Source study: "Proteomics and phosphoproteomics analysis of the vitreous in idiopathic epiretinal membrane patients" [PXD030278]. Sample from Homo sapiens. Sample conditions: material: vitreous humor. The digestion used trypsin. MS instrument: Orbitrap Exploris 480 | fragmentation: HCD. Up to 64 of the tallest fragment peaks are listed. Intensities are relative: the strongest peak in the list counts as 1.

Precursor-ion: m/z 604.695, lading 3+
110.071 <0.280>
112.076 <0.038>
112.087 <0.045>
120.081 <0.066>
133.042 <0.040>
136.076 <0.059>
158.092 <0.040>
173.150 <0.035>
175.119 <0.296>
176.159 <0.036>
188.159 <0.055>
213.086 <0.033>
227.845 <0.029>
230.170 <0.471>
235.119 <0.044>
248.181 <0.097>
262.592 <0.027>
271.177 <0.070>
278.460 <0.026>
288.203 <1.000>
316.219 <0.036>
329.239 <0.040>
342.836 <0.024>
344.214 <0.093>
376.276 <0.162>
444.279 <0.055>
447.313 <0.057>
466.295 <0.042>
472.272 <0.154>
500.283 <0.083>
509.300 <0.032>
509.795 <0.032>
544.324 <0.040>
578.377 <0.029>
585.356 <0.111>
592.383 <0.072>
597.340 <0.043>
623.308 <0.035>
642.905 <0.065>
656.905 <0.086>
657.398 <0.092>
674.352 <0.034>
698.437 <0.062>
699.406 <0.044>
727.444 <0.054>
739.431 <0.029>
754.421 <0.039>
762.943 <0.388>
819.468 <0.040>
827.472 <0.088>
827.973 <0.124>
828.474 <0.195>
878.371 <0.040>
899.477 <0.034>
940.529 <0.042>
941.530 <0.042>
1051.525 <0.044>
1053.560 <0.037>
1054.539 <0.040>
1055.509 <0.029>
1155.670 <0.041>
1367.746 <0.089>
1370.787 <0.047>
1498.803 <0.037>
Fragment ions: 112.09 imm. R-NH3, 158.09 y1-NH3, 175.12 y1, 213.09 int. PD, 230.17 intact tag, 271.18 y2-NH3, 288.20 y2, 316.22 a1, 344.21 b1, 444.28 a2, 472.27 b2, 500.28 y4, 585.36 b3, 592.38 b6^2, 656.91 b7^2, 698.44 b4, 762.94 b9^2
Suggested sequence: [+229.1629]-NQLLQK[+229.1629]EPDLR (near certain, 99%)
Mods: a TMT 6/10/11-plex tag on the N-terminus and a TMT 6/10/11-plex tag on K6; Molecular formula: C74[13C]8H140N20[15N]2O23; Bond coverage: 8 of 10; Observed mass: 1811.063 Da